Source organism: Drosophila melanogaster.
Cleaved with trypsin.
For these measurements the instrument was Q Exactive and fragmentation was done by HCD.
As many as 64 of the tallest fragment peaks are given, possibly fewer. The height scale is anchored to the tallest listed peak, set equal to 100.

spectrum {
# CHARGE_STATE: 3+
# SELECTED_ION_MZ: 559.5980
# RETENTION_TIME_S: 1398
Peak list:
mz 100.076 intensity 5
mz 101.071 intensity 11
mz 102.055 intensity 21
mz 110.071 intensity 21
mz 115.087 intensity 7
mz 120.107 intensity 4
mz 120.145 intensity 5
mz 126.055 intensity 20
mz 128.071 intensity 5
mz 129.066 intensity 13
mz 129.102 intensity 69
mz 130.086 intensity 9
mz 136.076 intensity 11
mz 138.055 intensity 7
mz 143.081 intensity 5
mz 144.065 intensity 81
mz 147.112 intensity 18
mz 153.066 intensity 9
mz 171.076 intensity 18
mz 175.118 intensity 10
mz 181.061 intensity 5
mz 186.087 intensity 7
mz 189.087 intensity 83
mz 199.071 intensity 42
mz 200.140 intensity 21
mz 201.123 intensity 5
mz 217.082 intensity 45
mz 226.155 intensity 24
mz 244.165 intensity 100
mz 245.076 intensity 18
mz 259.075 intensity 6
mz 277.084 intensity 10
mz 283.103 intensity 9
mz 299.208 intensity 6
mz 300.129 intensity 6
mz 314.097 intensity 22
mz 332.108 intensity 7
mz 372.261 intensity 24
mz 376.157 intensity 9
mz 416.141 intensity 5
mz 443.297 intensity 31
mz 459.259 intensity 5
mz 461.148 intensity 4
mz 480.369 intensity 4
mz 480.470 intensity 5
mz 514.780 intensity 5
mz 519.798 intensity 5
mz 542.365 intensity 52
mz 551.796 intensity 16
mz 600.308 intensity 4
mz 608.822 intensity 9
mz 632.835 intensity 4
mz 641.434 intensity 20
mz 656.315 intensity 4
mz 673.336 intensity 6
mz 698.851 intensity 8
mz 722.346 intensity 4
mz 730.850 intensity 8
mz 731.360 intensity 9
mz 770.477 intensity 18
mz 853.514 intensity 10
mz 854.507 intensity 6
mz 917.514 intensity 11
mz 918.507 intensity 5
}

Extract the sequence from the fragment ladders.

Given a precursor m/z of 559.5980 and a charge of 3+, the neutral mass equals 1675.772 Da.

The y ladder begins at 19.018 (water plus a proton) and is read from the C-terminus:
y1 147.112: +128.094 = K
y2 244.165: +97.053 = P
y3 372.261: +128.096 = K
y4 443.297: +71.036 = A
y5 542.365: +99.068 = V
y6 641.434: +99.069 = V
y7 770.477: +129.043 = E
y8 917.514: +147.037 = M(+15.99)
Last y ion to whole peptide (MH+): 759.27 = a gap (residues unknown)

In the b series, reading runs from the N-terminus and begins at a proton (1.007):
b2 217.082: +216.075 = possibly C + L/I, or D + T, or E + S (order not shown)
b3 332.108: +115.026 = D
b4 461.148: +129.040 = E

Across the two ladders, b 461.148 to the complement of y 917.514: 299.12 = a gap (residues unknown)

Result: {216.075}DE{299.12}M[Oxidation]EVVAKPK, incomplete where a mass is shown.

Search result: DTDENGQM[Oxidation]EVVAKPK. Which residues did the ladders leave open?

- DT: calculated 216.075, observed 216.075
- NGQ: calculated 299.123, observed 299.12
Peptide mass: 1675.772 Da (calculated).

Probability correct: 99%
Marked peaks: immonium Q = 101.071, immonium E = 102.055, y1-H2O = 129.102, y1-NH3 = 130.086, y1 = 147.112, int GQ = 186.087, a2 = 189.087, b2-H2O = 199.071, int AK = 200.140, b2 = 217.082, y2-H2O = 226.155, y2 = 244.165, int DE = 245.076, int M[Oxidation]E-H2O = 259.075, int M[Oxidation]E = 277.084, int VAK = 299.208, int NGQ = 300.129, b3-H2O = 314.097, b3 = 332.108, y3 = 372.261, int DENG = 416.141, y4 = 443.297, y8^2 = 459.259, b4 = 461.148, y9-NH3^2 = 514.780, y10-CH4SO^2 = 519.798, y5 = 542.365, y10^2 = 551.796, y11-NH3^2 = 600.308, y11^2 = 608.822, y6 = 641.434, y12^2 = 673.336, y13-CH4SO^2 = 698.851, y13-NH3^2 = 722.346, y13^2 = 730.850, y7 = 770.477, y8-CH4SO = 853.514, y8 = 917.514